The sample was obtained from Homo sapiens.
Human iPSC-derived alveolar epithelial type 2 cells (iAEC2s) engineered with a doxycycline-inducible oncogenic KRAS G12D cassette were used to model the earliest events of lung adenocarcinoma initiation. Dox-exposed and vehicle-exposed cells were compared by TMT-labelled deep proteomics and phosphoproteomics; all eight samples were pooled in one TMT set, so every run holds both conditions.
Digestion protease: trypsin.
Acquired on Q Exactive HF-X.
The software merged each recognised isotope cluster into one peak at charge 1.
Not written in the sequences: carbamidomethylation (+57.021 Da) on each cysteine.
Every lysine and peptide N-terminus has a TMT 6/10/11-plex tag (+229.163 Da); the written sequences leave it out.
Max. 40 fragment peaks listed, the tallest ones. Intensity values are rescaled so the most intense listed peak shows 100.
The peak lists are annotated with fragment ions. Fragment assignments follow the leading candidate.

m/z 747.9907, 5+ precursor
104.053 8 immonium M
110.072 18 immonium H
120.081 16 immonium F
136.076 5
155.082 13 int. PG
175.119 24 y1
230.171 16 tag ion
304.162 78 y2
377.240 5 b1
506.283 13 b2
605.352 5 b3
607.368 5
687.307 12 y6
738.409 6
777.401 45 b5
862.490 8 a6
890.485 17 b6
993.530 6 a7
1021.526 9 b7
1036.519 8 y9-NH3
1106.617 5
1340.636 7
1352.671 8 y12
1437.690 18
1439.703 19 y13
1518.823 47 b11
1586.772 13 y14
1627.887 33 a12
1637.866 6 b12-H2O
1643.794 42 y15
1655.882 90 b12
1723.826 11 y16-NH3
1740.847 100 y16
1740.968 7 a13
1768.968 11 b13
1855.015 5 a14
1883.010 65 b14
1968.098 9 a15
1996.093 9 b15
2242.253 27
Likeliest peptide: FEVGDIMLIRDHINLPGFSGQNPLRGPNDER
Reliability: 99%
Also possible: -
Molecular formula: C161[13C]4H260N47[15N]O49S
Mass error: +0.5 ppm
Share of listed intensity explained: 91%
Protein match: Purine nucleoside phosphorylase (PNP, P00491)
Position in protein: 124-154
Species: Homo sapiens